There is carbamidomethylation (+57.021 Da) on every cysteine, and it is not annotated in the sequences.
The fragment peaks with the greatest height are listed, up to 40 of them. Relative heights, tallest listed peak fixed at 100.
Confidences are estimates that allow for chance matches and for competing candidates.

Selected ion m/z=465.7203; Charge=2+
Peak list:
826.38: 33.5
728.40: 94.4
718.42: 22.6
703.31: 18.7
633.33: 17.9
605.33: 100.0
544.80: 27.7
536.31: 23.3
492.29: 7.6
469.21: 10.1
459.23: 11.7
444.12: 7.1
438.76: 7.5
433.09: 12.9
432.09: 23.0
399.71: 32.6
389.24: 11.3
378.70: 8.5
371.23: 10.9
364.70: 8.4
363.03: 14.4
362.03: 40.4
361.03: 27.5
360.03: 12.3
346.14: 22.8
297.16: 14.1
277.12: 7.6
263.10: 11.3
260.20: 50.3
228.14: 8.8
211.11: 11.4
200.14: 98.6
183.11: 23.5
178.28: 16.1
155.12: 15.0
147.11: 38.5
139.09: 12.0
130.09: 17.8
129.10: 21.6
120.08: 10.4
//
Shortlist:
- NLS[+79.9663]FEIK | 99%
Measured neutral mass: 929.426 Da
Matched peaks:
imm(F)	120.08
y1-H2O	129.10
y1-NH3	130.09
y1	147.11
a2	200.14
b2-NH3	211.11
b2	228.14
y2	260.20
int FE	277.12
b3-H3PO4	297.16
y3-H2O	371.23
y3	389.24
int S[+79.9663]FE	444.12
y4	536.31
y5-H3PO4	605.33
y5	703.31
y6-H3PO4	718.42

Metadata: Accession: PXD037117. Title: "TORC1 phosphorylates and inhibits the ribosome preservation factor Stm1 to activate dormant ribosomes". Species listed for the study: Saccharomyces cerevisiae and Homo sapiens. MS/MS acquired on Orbitrap Fusion Lumos.